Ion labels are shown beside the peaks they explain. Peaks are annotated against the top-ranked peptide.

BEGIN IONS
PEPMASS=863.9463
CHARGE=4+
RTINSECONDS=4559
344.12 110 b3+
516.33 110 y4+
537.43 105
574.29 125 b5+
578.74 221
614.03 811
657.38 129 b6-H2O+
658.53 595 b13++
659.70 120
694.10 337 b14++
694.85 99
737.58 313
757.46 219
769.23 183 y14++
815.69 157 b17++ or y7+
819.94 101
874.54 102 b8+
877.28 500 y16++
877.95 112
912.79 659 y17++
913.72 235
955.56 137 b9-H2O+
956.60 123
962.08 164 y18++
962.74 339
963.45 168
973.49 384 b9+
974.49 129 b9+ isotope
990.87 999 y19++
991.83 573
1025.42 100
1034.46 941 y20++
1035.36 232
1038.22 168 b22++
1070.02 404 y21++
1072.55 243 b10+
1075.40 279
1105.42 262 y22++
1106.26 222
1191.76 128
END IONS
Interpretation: TELDDTQAVVTAAASGVADTGTIVLTHLADQGRR
Chance of being right: 0.90
Elemental formula: C144H242N44O54
Calculated mass: 3451.7543 Da
Mass error: +0.5 ppm
Explained intensity: 60%
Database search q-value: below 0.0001
Taxon: Cutibacterium granulosum

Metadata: Sample organism: Cutibacterium granulosum DSM 20700. Digestion was done with trypsin. Setup: Orbitrap Fusion Lumos, CID. Low-resolution MS/MS; allow 0.5 m/z on fragment masses.